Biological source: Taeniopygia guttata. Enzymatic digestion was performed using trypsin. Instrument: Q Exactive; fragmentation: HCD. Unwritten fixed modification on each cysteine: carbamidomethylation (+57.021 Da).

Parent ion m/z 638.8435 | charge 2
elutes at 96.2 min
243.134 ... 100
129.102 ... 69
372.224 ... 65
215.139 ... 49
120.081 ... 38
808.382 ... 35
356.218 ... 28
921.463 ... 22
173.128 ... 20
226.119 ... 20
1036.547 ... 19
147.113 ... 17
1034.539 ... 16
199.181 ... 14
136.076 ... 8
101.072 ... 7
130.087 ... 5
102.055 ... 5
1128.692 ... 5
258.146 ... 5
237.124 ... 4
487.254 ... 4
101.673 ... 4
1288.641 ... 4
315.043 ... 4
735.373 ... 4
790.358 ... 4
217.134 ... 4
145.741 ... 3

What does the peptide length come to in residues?
The peptide is 11 residues long.

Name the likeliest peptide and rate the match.
IELLGTYDPQK
Confidence: 0.99

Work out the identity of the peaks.
Imm-Q (101.072) | Imm-E (102.055) | y1-H2O (129.102) | y1-NH3 (130.087) | Imm-Y (136.076) | y1 (147.113) | a2 (215.139) | internal PQ (226.119) | b2 (243.134) | y2-NH3 (258.146) | b3 (356.218) | y3 (372.224) | y4 (487.254) | y7 (808.382) | y8 (921.463)

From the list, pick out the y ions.
y1, y3, y4, y7 and y8.

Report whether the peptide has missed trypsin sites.
Zero missed sites.

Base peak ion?
The peak at m/z 243.134 is the ion b2, which here means the first 2 residues (IE), charge 1+.